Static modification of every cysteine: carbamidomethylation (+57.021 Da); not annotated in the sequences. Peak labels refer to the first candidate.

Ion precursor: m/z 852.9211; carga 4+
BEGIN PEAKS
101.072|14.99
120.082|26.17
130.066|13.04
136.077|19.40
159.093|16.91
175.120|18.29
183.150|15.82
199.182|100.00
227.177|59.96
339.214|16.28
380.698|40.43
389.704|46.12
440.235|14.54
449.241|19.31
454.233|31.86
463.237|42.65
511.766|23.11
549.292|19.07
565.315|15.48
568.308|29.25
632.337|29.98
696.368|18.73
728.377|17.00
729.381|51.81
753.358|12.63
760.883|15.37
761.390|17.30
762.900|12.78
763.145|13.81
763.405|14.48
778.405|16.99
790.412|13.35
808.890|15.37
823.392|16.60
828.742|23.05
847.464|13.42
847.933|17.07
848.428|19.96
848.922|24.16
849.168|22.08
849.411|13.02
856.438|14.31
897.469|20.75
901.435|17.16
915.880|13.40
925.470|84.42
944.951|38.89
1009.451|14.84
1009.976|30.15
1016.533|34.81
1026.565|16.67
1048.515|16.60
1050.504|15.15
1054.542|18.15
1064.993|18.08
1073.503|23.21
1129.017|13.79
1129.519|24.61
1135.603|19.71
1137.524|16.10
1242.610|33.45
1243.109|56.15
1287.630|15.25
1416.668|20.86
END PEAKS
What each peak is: b(8)+ = 925.470, y(21)++ M+1 = 1243.109, b(7)++ = 389.704, b(8)++ = 463.237, b(7)-H2O++ = 380.698, y(16)++ = 944.951, y(21)++ = 1242.610, b(8)-H2O++ = 454.233, b(11)++ = 632.337, b(10)++ = 568.308, immonium F = 120.082, y(19)-NH3++ M+1 = 1129.519, y(18)++ = 1073.503, b(9)++ = 511.766, y(21)+++ = 828.742, y(11)+ = 1416.668, a(8)+ = 897.469, b(10)+ = 1135.603, immonium Y = 136.077, b(5)+ = 549.292, b(12)++ = 696.368, y(1)+ = 175.120, y(18)-NH3++ = 1064.993, b(13)++ M+1 = 761.390, y(15)++ = 901.435, y(5)+ = 728.377, b(7)+ = 778.405, y(19)++ = 1137.524, y(4)+ = 565.315, b(13)++ = 760.883, y(13)++ = 808.890, y(10)+ = 1287.630, immonium Q = 101.072, y(6)+ = 856.438, y(19)-NH3++ = 1129.017
Shortlist:
1. RPASHQTFPLQQESGQTVECTVAQYFKDR: near certain
Modifications: only the fixed ones | Calculated mass: 3407.6317 Da | Share of listed intensity explained: 58% | Cleavages seen: 16 of 28 | From protein: Protein argonaute-2 (AGO2, Q9UKV8) | Residues: 287-315 | Organism: Homo sapiens

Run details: The sample derives from Homo sapiens. Sample details: extract: whole proteome; method: triplex SILAC (light/medium/heavy), basic reversed-phase fractionation, Q Exactive; silac mix: light DMSO, medium lenalidomide 1 uM, heavy lenalidomide 10 uM; fraction: 16. Digest: trypsin. The spectra were recorded with HCD fragmentation.